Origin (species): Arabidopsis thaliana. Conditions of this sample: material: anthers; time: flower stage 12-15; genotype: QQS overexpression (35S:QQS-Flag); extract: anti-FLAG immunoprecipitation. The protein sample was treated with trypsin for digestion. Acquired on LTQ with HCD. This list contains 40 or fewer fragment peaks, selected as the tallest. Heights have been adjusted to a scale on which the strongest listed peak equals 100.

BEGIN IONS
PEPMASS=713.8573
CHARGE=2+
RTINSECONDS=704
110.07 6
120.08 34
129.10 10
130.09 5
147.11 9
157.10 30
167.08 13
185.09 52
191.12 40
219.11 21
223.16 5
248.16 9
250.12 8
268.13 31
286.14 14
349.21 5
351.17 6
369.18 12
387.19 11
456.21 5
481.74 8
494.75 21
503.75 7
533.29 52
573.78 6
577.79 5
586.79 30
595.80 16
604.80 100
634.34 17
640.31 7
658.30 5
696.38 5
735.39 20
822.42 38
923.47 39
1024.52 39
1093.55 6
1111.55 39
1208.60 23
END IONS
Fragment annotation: 147.11 (y1), 248.16 (y2), 349.21 (y3), 533.29 (y5), 634.34 (y6), 735.39 (y7), 822.42 (y8), 923.47 (y9), 1024.52 (y10), 1111.55 (y11), 1208.60 (y12), 604.80 (y12^2), 219.11 (b2), 129.10 (y1-H2O), 130.09 (y1-NH3), 503.75 (y10-H2O^2), 595.80 (y12-H2O^2), 191.12 (a2), 157.10 (PS-CO internal), 167.08 (PS-H2O internal), 185.09 (PS internal), 268.13 (PST-H2O internal), 286.14 (PST internal), 387.19 (PSTT internal), 120.08 (immonium F)
Match: FAPSTTSTTPSTTK
Certainty: very high
PTMs: none
Explained intensity: 83%
Backbone bonds with an ion: 11 of 13
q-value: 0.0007
Cleavage: one end was not made by the enzyme